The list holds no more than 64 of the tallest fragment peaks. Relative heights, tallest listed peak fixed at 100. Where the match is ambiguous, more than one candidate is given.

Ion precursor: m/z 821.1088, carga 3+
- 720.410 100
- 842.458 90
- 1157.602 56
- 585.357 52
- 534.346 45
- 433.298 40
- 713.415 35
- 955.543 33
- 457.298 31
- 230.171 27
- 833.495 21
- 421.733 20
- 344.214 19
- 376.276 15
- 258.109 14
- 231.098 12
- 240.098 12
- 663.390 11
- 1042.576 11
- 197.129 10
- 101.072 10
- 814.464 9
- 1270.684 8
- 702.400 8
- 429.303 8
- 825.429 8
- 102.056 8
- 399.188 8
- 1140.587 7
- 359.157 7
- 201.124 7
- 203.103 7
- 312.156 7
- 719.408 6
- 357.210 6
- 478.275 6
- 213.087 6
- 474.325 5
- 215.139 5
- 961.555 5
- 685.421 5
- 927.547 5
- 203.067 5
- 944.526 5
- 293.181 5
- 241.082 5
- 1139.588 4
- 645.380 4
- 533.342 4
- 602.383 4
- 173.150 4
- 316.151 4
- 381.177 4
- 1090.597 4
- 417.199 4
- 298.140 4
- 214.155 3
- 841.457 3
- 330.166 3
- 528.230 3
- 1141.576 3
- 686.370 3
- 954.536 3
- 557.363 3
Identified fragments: y1 376.276, y2 433.298, y3 534.346, y4 663.390, y5 720.410, y6 833.495, y7 961.555, y8 1090.597, b1 344.214, b2 457.298, b3 585.357, b4 713.415, b5 842.458, b6 955.543, b7 1042.576, b8 1157.602, b9 1270.684, y4-H2O 645.380, y5-H2O 702.400, y7-NH3 944.526, b5-NH3 825.429, b8-H2O 1139.588, a2 429.303, a3 557.363, a4 685.421, a5 814.464, a6 927.547, int LT-H2O 197.129, int IS 201.124, int SD 203.067, int TE-CO 203.103, int TE-H2O 213.087, int LT 215.139, int TE 231.098, int QE-H2O 240.098, int QE 258.109, int ISD-H2O 298.140, int EIS-H2O 312.156, int ISD 316.151, int EIS 330.166, int TEQ 359.157, int SDLT 417.199, immonium Q 101.072, immonium E 102.056, intact tag 230.171
What it could be: {"(+229.16)-NLQQEISDLTEQLGETGK(+229.16)": 0.50, "(+229.16)-NLQQEISDLTEQIGETGK(+229.16)": 0.50}
Observed mass: 2460.305 Da

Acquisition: The sample material stems from Danio rerio. Conditions of this sample: material: testis; time: 21 days exposure. Digestion enzyme: trypsin. Mass spectrometer used: Q Exactive.